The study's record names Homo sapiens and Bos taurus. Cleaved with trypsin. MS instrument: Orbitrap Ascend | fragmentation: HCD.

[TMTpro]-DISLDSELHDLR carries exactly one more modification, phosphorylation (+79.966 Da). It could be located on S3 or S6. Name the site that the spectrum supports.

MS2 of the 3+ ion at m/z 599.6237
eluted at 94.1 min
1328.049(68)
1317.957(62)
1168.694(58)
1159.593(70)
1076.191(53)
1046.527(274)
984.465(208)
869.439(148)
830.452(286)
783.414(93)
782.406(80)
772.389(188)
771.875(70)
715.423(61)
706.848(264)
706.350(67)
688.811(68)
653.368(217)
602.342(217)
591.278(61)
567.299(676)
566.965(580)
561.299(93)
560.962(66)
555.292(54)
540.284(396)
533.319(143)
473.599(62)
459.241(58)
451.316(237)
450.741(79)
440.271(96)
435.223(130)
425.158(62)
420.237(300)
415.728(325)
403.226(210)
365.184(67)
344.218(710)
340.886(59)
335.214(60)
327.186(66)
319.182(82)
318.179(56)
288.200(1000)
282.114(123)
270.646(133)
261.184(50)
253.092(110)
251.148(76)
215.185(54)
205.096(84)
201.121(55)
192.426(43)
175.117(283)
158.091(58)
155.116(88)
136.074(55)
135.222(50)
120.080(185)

The residue carrying it is S3: [TMTpro]-DIS[Phospho]LDSELHDLR. y7^2+ at 435.223, y7 at 869.439 and y8 at 984.465 will fit S3 but will not fit S6.

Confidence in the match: 99%
Peak assignments:
mz,ion
175.117,y1
288.200,y2
403.226,y3
540.284,y4
270.646,y4^2+
653.368,y5
327.186,y5^2+
782.406,y6
869.439,y7
435.223,y7^2+
984.465,y8
420.237,b1
533.319,b2
158.091,y1-NH3
318.179,y5-H2O^2+
602.342,b3-H3PO4
715.423,b4-H3PO4
830.452,b5-H3PO4
1046.527,b7-H3PO4
688.811,b9-H2O^2+
706.350,b10-H3PO4^2+
566.965,parent-H3PO4^3+
251.148,internal LH
253.092,internal HD
567.299,parent-H3PO4^3+ isotope